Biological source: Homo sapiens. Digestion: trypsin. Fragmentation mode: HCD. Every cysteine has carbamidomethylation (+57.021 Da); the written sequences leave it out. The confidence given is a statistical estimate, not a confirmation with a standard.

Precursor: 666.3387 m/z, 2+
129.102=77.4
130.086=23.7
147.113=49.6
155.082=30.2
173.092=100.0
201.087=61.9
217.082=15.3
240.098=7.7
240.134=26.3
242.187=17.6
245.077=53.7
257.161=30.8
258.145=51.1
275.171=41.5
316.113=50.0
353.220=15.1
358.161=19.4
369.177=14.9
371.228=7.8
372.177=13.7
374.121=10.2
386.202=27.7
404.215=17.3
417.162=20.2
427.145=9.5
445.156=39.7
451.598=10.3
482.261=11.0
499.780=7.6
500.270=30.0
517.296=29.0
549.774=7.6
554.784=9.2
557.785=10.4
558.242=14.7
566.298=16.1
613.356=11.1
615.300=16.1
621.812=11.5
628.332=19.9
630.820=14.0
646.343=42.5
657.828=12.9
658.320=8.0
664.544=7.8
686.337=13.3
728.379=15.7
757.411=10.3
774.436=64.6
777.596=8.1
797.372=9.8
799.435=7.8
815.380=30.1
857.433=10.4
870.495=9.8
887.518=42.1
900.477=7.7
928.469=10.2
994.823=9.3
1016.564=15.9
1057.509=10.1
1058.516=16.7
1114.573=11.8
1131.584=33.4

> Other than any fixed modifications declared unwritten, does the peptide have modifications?
Yes, it is modified: deamidation on N3.

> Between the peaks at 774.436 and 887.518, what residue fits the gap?
The observed gap, 113.082, agrees with the residue mass of leucine or isoleucine (L/I), 113.084.

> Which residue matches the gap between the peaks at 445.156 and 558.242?
The match is leucine or isoleucine (L/I): gap 113.086, residue mass 113.084.

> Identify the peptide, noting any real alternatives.
AEN[Deamidated]ELKELEQK
Confidence: secure

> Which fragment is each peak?
a2: 173.092
y1-H2O: 129.102
y6: 774.436
b2: 201.087
internal EN[Deamidated]: 245.077
y2-NH3: 258.145
b3: 316.113
y1: 147.113
y5: 646.343
y7: 887.518
y2: 275.171
b4: 445.156
y9: 1131.584
y2-H2O: 257.161
b7: 815.380
y4-NH3: 500.270
y4: 517.296
y3-H2O: 386.202
y1-NH3: 130.086
a4: 417.162
y5-H2O: 628.332
internal N[Deamidated]EL: 358.161
internal LK: 242.187
y3: 404.215
y9²⁺: 566.298
y8: 1016.564
internal EN[Deamidated]-CO: 217.082
internal ELK-H2O: 353.220
b5: 558.242
y10²⁺: 630.820
internal ELE: 372.177
b6: 686.337
prec-NH3²⁺: 657.828
y9-NH3: 1114.573
y10-H2O²⁺: 621.812
y9-NH3²⁺: 557.785
y6-NH3: 757.411
b8: 928.469
internal EN[Deamidated]E: 374.121
b9: 1057.509
b7-H2O: 797.372
y7-NH3: 870.495
b4-H2O: 427.145
internal ELK: 371.228
y8-H2O²⁺: 499.780

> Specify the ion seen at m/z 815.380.
The peak at m/z 815.380 is assigned to b7, which represents the first 7 residues (AENELKE), charge 1+.